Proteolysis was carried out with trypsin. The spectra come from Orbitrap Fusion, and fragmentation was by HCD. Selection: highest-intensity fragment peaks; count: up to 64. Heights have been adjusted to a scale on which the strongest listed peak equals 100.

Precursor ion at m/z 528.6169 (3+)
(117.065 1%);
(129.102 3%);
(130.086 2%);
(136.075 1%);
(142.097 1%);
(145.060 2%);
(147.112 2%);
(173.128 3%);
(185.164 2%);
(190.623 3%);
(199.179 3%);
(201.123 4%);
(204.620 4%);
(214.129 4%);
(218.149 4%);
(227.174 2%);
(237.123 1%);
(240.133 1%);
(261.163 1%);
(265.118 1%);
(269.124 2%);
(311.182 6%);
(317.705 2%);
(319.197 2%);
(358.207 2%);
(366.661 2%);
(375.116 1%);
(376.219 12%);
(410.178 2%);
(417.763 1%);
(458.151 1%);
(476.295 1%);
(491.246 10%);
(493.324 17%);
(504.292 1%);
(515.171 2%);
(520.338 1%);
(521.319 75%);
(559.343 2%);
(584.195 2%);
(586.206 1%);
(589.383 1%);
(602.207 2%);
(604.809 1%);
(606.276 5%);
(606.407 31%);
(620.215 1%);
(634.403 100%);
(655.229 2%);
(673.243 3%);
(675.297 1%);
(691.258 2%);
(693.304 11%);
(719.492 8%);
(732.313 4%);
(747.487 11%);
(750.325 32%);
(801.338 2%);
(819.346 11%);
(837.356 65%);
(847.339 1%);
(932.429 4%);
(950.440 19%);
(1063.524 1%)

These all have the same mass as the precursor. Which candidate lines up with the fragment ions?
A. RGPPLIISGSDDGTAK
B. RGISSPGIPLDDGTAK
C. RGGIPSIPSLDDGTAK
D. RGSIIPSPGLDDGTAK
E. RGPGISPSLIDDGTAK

RGPPLIISGSDDGTAK, option A. Matched b and y ion counts: 20 for A, 8 for B, 8 for C, 8 for D and 9 for E.

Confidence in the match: 0.99
What each peak is:
117.065 int. SG-CO
129.102 y1-H2O
130.086 y1-NH3
145.060 int. SG
147.112 y1
199.179 int. LI-CO
201.123 y2-NH3
204.620 b4²⁺
214.129 b2
218.149 y2
227.174 int. LI
237.123 y5-H2O²⁺
261.163 b5²⁺
311.182 b3
317.705 b6²⁺
319.197 y3
358.207 y4-H2O
366.661 y8-H2O²⁺
375.116 int. GSDD
376.219 y4
410.178 y9-H2O²⁺
417.763 b8²⁺
491.246 y5
493.324 a5
504.292 b5-NH3
521.319 b5
606.276 y6
606.407 a6
634.403 b6
675.297 y7-H2O
693.304 y7
719.492 a7
732.313 y8-H2O
747.487 b7
750.325 y8
819.346 y9-H2O
837.356 y9
932.429 y10-H2O
950.440 y10
1063.524 y11